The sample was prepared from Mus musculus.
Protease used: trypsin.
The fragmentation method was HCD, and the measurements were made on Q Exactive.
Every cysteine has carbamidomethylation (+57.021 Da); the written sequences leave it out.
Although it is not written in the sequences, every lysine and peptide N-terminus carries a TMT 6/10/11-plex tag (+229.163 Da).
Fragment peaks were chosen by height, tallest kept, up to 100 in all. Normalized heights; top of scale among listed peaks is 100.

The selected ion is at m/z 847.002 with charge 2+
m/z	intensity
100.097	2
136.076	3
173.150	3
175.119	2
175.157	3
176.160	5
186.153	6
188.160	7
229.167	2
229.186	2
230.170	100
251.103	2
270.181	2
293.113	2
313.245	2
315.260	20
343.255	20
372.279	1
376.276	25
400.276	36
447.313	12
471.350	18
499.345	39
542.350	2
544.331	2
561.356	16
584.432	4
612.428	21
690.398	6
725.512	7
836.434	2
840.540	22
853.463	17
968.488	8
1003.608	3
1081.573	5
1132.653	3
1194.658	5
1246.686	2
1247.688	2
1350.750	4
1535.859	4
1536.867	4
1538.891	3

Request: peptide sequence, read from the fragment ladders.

For precursor m/z 847.002 and charge 2+: neutral mass 1691.989 Da.

y series (read from the C-terminus; start 19.018, water plus a proton):
y1 376.276: +357.258 = K(+229.16)
y2 447.313: +71.037 = A
y3 561.356: +114.043 = N
y4 690.398: +129.042 = E
y5 853.463: +163.065 = Y
y6 968.488: +115.025 = D
y7 1081.573: +113.085 = L/I
y8 1194.658: +113.085 = L/I
y 1350.750: +156.092 = a gap that fits R, or G + V (order open)
What remains between the final y ion and the whole peptide (MH+)? 342.25 = L/I with the terminal +229.16

Start at 1.007 (a proton) and follow the b series from the N-terminus:
b1 343.255: +342.248 = L/I with the terminal +229.16
b2 400.276: +57.021 = G
b3 499.345: +99.069 = V
b4 612.428: +113.083 = L/I
b5 725.512: +113.084 = L/I
b6 840.540: +115.028 = D
b7 1003.608: +163.068 = Y
b8 1132.653: +129.045 = E
b9 1246.686: +114.033 = N
MH+ - H2O - last b ion: 428.30 = a gap that fits A + K(+229.16) (order open)

Sequence matched: IGVLLDYENAK (theoretical mass 1691.986 Da). The mass differences alone cannot distinguish L from I.

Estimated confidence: high, 99%
Assignments: y1 (376.276); y2 (447.313); y3 (561.356); y4 (690.398); y5 (853.463); y6 (968.488); y7 (1081.573); y8 (1194.658); y10 (1350.750); b1 (343.255); b2 (400.276); b3 (499.345); b4 (612.428); b5 (725.512); b6 (840.540); b7 (1003.608); b8 (1132.653); b9 (1246.686); y3-NH3 (544.331); y5-NH3 (836.434); a1 (315.260); a2 (372.279); a3 (471.350); a4 (584.432); internal GVL (270.181); internal YE (293.113); imm. Y (136.076); tag ion (230.170); b9 iso1 (1247.688)